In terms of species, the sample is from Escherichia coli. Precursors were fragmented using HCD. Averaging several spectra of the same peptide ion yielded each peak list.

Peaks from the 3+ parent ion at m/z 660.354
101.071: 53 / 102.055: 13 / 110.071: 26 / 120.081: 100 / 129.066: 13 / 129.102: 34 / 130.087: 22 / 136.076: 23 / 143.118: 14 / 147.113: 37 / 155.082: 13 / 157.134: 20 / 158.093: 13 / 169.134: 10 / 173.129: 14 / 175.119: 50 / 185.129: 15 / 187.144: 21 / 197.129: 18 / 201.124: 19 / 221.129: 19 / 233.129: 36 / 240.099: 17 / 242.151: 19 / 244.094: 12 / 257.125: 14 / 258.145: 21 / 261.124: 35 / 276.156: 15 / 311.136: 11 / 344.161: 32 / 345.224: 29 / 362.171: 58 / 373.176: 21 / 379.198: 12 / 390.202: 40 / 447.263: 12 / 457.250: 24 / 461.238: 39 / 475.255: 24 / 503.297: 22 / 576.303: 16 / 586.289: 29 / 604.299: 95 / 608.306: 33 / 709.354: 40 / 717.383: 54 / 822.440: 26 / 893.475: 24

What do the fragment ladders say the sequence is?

The precursor ion (m/z 660.354, charge 3+) has a neutral mass of 1978.040 Da.

y ladder as read from the C-terminus, with water plus a proton (19.018) as the base:
y1 147.113: +128.095 = K
y2 276.156: +129.043 = E
y3 390.202: +114.046 = N
y4 461.238: +71.036 = A
y5 608.306: +147.068 = F
y6 709.354: +101.048 = T
y7 822.440: +113.086 = L/I
y8 893.475: +71.035 = A
Difference between MH+ and the last y ion: 1085.57 = unidentified residues

Take a proton (1.007) as the start and read the b series from the N-terminus:
b2 261.124: +260.117 = tentatively L/I + M(+15.99), or P + Y, order unknown
b3 362.171: +101.047 = T
b4 475.255: +113.084 = L/I
b5 604.299: +129.044 = E
b6 717.383: +113.084 = L/I

Between the cleavages of b 717.383 and y 893.475, by the precursor mass: 369.20 = unidentified residues

So far the sequence reads [gap 260.117]TLEL[gap 369.20]ALTFANEK, with masses in place of the unread parts. Mass does not tell L from I, so L stands for either.

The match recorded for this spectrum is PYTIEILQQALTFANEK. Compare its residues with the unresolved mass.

- PY: calculated 260.116, observed 260.117
- LQQ: calculated 369.201, observed 369.20
Calculated mass 1978.041 Da; observed 1978.040 Da.

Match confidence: 99%
Assigned peaks:
immonium F: 120.081
b5: 604.299
b3: 362.171
b6: 717.383
immonium Q: 101.071
y6: 709.354
y3: 390.202
y4: 461.238
y1: 147.113
a2: 233.129
b2: 261.124
y1-H2O: 129.102
y5: 608.306
b3-H2O: 344.161
b5-H2O: 586.289
y7: 822.440
y8: 893.475
b4-H2O: 457.250
b4: 475.255
immonium Y: 136.076
y1-NH3: 130.087
y3-NH3: 373.176
y2-H2O: 258.145
internal-AL-CO: 157.134
internal-LQ: 242.151
a5: 576.303
y2: 276.156
internal-AL: 185.129
internal-QQ: 257.125
immonium E: 102.055
a4: 447.263
internal-NE: 244.094